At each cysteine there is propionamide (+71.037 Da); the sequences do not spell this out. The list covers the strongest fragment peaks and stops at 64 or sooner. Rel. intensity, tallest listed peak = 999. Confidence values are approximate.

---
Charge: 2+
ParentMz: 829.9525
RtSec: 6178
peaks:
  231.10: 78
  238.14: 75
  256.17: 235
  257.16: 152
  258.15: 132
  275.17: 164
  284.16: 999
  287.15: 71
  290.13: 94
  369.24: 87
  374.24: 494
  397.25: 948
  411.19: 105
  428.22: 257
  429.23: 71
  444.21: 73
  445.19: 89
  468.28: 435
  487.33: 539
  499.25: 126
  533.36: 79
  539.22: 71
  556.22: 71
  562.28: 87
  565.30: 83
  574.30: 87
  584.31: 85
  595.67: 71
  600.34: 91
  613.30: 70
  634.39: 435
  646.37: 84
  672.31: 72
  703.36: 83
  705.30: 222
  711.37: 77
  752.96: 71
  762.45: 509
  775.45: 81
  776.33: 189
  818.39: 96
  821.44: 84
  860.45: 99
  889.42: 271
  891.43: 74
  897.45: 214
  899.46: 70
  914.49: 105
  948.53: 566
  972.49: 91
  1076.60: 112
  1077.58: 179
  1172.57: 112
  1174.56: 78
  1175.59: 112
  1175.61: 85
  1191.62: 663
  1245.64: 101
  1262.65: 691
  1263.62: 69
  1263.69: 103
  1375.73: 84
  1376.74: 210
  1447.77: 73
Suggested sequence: (+27.99)-LAALADQWQFLVQK
Confidence: 0.90
PTMs: formylation on the N-terminus
Share of listed intensity explained: 64%
Bonds covered: 10 of 13
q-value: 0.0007
Protein match: Spectrin alpha chain, non-erythrocytic 1 (SPTAN1, Q13813)
Residues: 1633-1646
Organism: Homo sapiens
Marked peaks: {"256.17": "a3", "257.16": "y2-H2O", "258.15": "y2-NH3", "275.17": "y2", "284.16": "b3", "374.24": "y3", "397.25": "b4", "468.28": "b5", "487.33": "y4", "565.30": "b6-H2O", "634.39": "y5", "711.37": "b7", "762.45": "y6", "821.44": "precursor-NH3²⁺", "897.45": "b8", "948.53": "y7", "1076.60": "y8", "1172.57": "b10", "1191.62": "y9", "1245.64": "y10-NH3", "1262.65": "y10", "1375.73": "y11"}

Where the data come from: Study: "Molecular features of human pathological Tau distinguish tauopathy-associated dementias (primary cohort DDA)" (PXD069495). The origin of the sample is Homo sapiens. The sample: material: cerebral cortex; clinical group: chronic traumatic encephalopathy; extract: sarkosyl-insoluble fraction. Digest: trypsin. Acquisition was done on timsTOF Pro.